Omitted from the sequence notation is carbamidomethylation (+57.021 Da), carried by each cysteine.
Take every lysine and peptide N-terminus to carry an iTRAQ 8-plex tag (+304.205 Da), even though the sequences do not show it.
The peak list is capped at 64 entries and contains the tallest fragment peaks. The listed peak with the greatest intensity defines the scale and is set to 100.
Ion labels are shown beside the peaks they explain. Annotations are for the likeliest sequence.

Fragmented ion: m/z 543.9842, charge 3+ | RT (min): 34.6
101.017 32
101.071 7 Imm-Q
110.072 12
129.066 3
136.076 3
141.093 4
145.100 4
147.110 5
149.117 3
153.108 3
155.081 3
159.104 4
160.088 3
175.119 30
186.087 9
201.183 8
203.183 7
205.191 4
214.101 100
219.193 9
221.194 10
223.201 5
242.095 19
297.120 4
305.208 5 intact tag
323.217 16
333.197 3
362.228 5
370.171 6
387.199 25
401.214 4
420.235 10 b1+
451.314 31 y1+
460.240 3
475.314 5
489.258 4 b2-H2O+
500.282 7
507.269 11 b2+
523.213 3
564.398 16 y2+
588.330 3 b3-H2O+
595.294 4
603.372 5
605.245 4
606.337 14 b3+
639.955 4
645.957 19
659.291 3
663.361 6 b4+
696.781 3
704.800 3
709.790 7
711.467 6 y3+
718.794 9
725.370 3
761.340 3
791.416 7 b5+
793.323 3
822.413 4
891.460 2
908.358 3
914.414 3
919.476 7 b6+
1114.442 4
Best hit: N[+0.9840]SVGQQFLK
Confidence in the match: near certain
Mods: deamidation on N1 | Elemental formula: C59[13C]14H120N18[15N]2O21 | Precursor error: -2.4 ppm | Explained intensity: 22% | Protein's organism: Penaeus vannamei | Order taken from the database: none

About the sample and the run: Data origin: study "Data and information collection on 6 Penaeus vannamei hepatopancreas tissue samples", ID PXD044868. The sample is from Penaeus vannamei. Proteins were subjected to digestion with trypsin. The peptides were measured on Q Exactive HF.